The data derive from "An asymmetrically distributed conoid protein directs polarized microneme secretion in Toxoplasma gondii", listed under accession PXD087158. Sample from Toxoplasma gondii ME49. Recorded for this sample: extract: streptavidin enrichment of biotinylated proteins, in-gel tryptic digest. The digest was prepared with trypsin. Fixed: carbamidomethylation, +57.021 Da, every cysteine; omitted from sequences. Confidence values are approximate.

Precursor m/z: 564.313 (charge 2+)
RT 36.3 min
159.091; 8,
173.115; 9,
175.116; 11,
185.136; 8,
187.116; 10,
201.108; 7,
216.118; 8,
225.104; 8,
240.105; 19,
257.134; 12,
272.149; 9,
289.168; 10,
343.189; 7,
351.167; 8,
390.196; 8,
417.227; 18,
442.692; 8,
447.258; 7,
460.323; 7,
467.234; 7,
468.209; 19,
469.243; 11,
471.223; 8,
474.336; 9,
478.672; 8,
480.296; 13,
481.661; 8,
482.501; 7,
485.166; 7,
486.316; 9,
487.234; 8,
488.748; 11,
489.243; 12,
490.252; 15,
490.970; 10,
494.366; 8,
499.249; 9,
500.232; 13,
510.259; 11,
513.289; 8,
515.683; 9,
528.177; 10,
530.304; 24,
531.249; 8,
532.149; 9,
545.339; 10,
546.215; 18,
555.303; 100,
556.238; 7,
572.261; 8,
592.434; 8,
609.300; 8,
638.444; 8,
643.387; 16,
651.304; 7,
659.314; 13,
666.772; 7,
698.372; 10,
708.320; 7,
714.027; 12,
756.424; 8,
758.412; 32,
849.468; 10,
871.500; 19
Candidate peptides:
1. QQLDLLQNR (confidence 99%)
Chemical formula: C47H82N16O16
Monoisotopic mass: 1126.6095 Da
Intensity explained: 31%
Bonds covered: 6 of 8
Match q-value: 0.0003
Protein: MCM2/3/5 family protein (TGME49_216730, S8GB78)
Neutral mass: 1126.611 Da
Stretches of unproven order: Q7-N8
Ion assignments: 175.116 y1; 417.227 y3; 468.209 b4-NH3; 530.304 y4; 555.303 parent-H2O 2+; 643.387 y5; 758.412 y6; 871.500 y7